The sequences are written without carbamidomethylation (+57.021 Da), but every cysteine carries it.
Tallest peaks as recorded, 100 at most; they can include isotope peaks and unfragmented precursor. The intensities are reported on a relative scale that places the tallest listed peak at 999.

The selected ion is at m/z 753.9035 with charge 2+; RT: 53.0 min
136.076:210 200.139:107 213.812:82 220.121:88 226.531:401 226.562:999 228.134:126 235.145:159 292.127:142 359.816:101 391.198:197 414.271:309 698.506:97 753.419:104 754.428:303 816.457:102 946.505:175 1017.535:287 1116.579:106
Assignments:
414.271,y4
946.505,y10
1017.535,y11
391.198,b3
235.145,a2
136.076,Imm-Y
Best candidate: VYQVAMATASAPGLK [0.90]
Mods: none | Monoisotopic mass: 1505.7912 Da | Error: +0.8 ppm

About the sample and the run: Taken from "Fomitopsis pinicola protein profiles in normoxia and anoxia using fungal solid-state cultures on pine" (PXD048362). Organism: Fomitopsis pinicola. The digest was prepared with trypsin. MS instrument: Orbitrap Exploris 480.